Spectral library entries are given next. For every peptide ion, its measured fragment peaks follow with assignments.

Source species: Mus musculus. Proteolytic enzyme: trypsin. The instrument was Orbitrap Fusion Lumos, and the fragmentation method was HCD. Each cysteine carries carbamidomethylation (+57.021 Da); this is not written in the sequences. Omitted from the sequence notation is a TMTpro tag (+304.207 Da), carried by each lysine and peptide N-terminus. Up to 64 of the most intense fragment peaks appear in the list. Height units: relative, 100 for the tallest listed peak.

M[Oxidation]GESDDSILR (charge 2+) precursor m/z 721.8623
picco 156.113: 2
picco 158.092: 2 [y1-NH3]
picco 175.119: 16 [y1]
picco 178.261: 7
picco 210.025: 12
picco 230.170: 8
picco 271.177: 6 [y2-NH3]
picco 272.184: 1
picco 276.216: 7
picco 288.203: 2 [y2]
picco 305.215: 6 [intact tag]
picco 376.288: 4
picco 388.253: 3
picco 404.282: 4
picco 452.250: 2 [b1]
picco 475.321: 2
picco 488.320: 32 [y4]
picco 574.315: 3 [b3-CH4SO]
picco 586.137: 2
picco 603.347: 19 [y5]
picco 638.315: 2 [b3]
picco 646.842: 8
picco 676.349: 3
picco 680.853: 2
picco 688.896: 6
picco 689.397: 7
picco 689.855: 100
picco 712.857: 2 [precursor-H2O²⁺]
picco 714.344: 4
picco 718.379: 3 [y6]
picco 775.405: 2
picco 776.370: 5 [b5-CH4SO]
picco 777.408: 1
picco 805.406: 6 [y7]
picco 813.374: 2
picco 840.375: 1 [b5]
picco 891.403: 10 [b6-CH4SO]
picco 934.445: 2 [y8]
picco 955.403: 4 [b6]
picco 960.422: 3
picco 974.507: 2
picco 975.512: 2
picco 978.434: 5 [b7-CH4SO]
picco 991.471: 11 [y9]
picco 1017.448: 2
picco 1024.421: 2 [b7-H2O]
picco 1042.429: 3 [b7]
picco 1046.479: 2
picco 1074.499: 3
picco 1091.519: 3 [b8-CH4SO]
picco 1149.545: 5
picco 1155.516: 2 [b8]
picco 1203.575: 2
picco 1204.570: 6
picco 1206.570: 4
picco 1218.580: 8
picco 1220.655: 6
picco 1221.595: 22
picco 1222.600: 25
picco 1224.592: 20
picco 1250.583: 3 [b9-H2O]
picco 1285.593: 3
picco 1286.597: 4
picco 1288.580: 3
Probability: 99%

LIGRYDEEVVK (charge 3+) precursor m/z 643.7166
picco 110.071: 5
picco 136.076: 6 [imm. Y]
picco 178.264: 10
picco 230.171: 20
picco 232.177: 4
picco 268.166: 8
picco 305.215: 15 [intact tag]
picco 372.755: 8 [b4²⁺]
picco 379.198: 9
picco 388.287: 6
picco 397.208: 6
picco 418.299: 16 [b1]
picco 420.734: 6
picco 451.320: 42 [y1]
picco 503.353: 5
picco 511.802: 32 [b6²⁺]
picco 522.358: 7
picco 531.383: 7 [b2]
picco 534.285: 5
picco 550.388: 20 [y2]
picco 562.326: 5
picco 572.374: 7
picco 576.324: 8 [b7²⁺]
picco 590.384: 6
picco 620.900: 24
picco 640.844: 16 [b8²⁺]
picco 649.457: 9 [y3]
picco 690.379: 16 [b9²⁺]
picco 727.480: 10 [b4-NH3]
picco 739.911: 9 [b10²⁺]
picco 775.428: 12
picco 778.502: 8 [y4]
picco 812.962: 6
picco 821.435: 5
picco 841.476: 4
picco 850.487: 17
picco 865.471: 5
picco 866.471: 5
picco 868.477: 5
picco 876.490: 5
picco 877.999: 8
picco 878.498: 11
picco 885.002: 42
picco 886.507: 77
picco 887.009: 100
picco 900.503: 5
picco 907.545: 14 [y5]
picco 1005.574: 6 [b6-NH3]
picco 1022.593: 8 [b6]
picco 1127.586: 5
picco 1263.655: 5 [b8-NH3]
picco 1280.687: 9 [b8]
picco 1379.746: 7 [b9]
picco 1450.815: 5 [a10]
picco 1451.824: 5 [a10 M+1]
picco 1478.818: 9 [b10]
picco 1602.861: 5
picco 1608.859: 11
picco 1612.875: 5
picco 1614.880: 23
picco 1616.887: 17
picco 1618.903: 15
picco 1620.896: 15
picco 1644.884: 5
Probability: 99%

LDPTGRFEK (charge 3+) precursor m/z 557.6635
picco 110.071: 3
picco 120.081: 2 [imm. F]
picco 175.119: 2
picco 178.260: 6
picco 230.171: 11
picco 305.215: 7 [intact tag]
picco 388.289: 3
picco 390.305: 3 [a1]
picco 412.230: 2 [int. PTGR]
picco 418.299: 7 [b1]
picco 442.273: 2 [y4²⁺]
picco 451.320: 8 [y1]
picco 472.778: 2 [b6²⁺]
picco 475.320: 2
picco 532.321: 3
picco 533.326: 73 [b2]
picco 538.814: 4
picco 546.358: 3
picco 547.819: 2
picco 560.824: 3 [y7-H2O²⁺]
picco 561.321: 5 [y7-NH3²⁺]
picco 569.330: 3
picco 569.832: 100 [y7²⁺]
picco 580.365: 5 [y2]
picco 619.840: 5
picco 688.339: 3 [int. PTGRFE]
picco 706.353: 4
picco 721.407: 4
picco 727.432: 7 [y3]
picco 740.318: 3
picco 747.409: 2
picco 748.916: 2
picco 749.416: 3
picco 749.919: 6
picco 755.923: 10
picco 756.421: 12
picco 757.427: 18
picco 757.925: 21
picco 757.987: 4
picco 758.431: 43
picco 772.931: 2
picco 909.494: 3
picco 923.528: 2 [y5-NH3]
picco 964.507: 2
picco 966.515: 3
picco 978.521: 6
picco 979.522: 6
picco 981.532: 10
picco 982.533: 13
picco 983.539: 24
picco 1012.534: 2
picco 1138.655: 3 [y7]
picco 1286.692: 2
picco 1343.715: 2
picco 1344.721: 3
picco 1350.704: 4
picco 1354.716: 2
picco 1356.720: 5
picco 1357.839: 2
picco 1358.727: 5
picco 1359.700: 3
picco 1360.744: 13
picco 1362.734: 8
picco 1389.739: 2
Probability: 99%

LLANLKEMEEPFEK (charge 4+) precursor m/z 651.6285
picco 102.055: 12 [imm. E]
picco 104.053: 7 [imm. M]
picco 120.081: 24 [imm. F]
picco 159.091: 5
picco 178.260: 22
picco 183.149: 5
picco 186.087: 6 [int. AN]
picco 194.648: 12
picco 217.133: 40 [int. PF-CO]
picco 230.170: 15
picco 233.095: 6 [int. EM-CO]
picco 241.082: 7 [int. EE-H2O]
picco 245.128: 23 [int. PF]
picco 249.123: 5 [int. FE-CO]
picco 259.092: 10 [int. EE]
picco 261.091: 13 [int. EM]
picco 277.118: 5 [int. FE]
picco 281.679: 8 [y2-H2O²⁺]
picco 301.713: 7
picco 305.214: 37 [intact tag]
picco 348.256: 8
picco 358.736: 5
picco 372.123: 5 [int. EME-H2O]
picco 374.170: 9 [int. EPF]
picco 388.288: 47
picco 390.132: 5 [int. EME]
picco 405.314: 7
picco 412.745: 50 [y4²⁺]
picco 415.277: 8
picco 418.299: 29 [b1]
picco 421.288: 10
picco 451.320: 100 [y1]
picco 461.305: 6
picco 531.383: 34 [b2]
picco 562.353: 29 [y2-H2O]
picco 564.406: 10
picco 579.359: 5
picco 580.363: 83 [y2]
picco 598.388: 5
picco 602.420: 29 [b3]
picco 617.432: 6
picco 622.915: 7 [b6-NH3²⁺]
picco 630.926: 7
picco 631.428: 71 [b6²⁺]
picco 681.952: 10
picco 687.435: 9 [b7-NH3²⁺]
picco 695.448: 14
picco 695.950: 92 [b7²⁺]
picco 715.461: 5
picco 716.463: 74 [b4]
picco 727.431: 53 [y3]
picco 761.470: 26 [b8²⁺]
picco 811.996: 7
picco 822.428: 8
picco 823.479: 5
picco 824.484: 79 [y4]
picco 825.991: 38 [b9²⁺]
picco 829.548: 13 [b5]
picco 876.516: 16
picco 890.010: 6
picco 890.513: 54 [b10²⁺]
picco 935.519: 11 [y5-H2O]
picco 953.530: 7 [y5]
picco 1082.568: 5 [y6]
Probability: 99%

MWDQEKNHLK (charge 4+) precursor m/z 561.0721
picco 102.055: 4 [imm. E]
picco 110.071: 42 [imm. H]
picco 159.092: 7 [imm. W]
picco 178.258: 12
picco 223.155: 5 [int. HL-CO]
picco 224.114: 4
picco 230.170: 20
picco 251.150: 5 [int. HL]
picco 305.215: 27 [intact tag]
picco 323.225: 6
picco 351.235: 14 [y3²⁺]
picco 382.225: 5
picco 388.288: 28
picco 391.230: 7
picco 408.259: 9 [y4²⁺]
picco 436.255: 30 [b1]
picco 451.320: 100 [y1]
picco 461.305: 4
picco 496.305: 8
picco 496.634: 11
picco 518.327: 10
picco 544.953: 11
picco 545.292: 13
picco 546.351: 4
picco 547.354: 7 [int. KN]
picco 550.389: 6
picco 550.629: 18
picco 552.368: 4
picco 556.816: 16 [precursor-NH3⁴⁺]
picco 557.066: 29 [precursor-NH3⁴⁺ M+1]
picco 564.405: 68 [y2]
picco 622.335: 14 [b2]
picco 624.409: 5 [y5²⁺]
picco 631.414: 4
picco 646.359: 5
picco 665.375: 4
picco 666.888: 4
picco 675.403: 5
picco 676.398: 5 [int. EKN]
picco 688.705: 4
picco 689.711: 7
picco 690.046: 10
picco 690.376: 18
picco 694.380: 11
picco 695.384: 19
picco 696.055: 53
picco 700.388: 5
picco 701.464: 16 [y3]
picco 713.887: 21 [b6²⁺]
picco 722.400: 8
picco 737.362: 49 [b3]
picco 756.914: 7
picco 761.884: 6
picco 770.908: 43 [b7²⁺]
picco 815.507: 9 [y4]
picco 839.438: 5 [b8²⁺]
picco 865.421: 13 [b4]
picco 928.995: 4
picco 952.490: 4
picco 957.508: 9
picco 961.001: 10
picco 964.010: 7
picco 966.021: 24
picco 994.463: 8 [b5]
Probability: 99%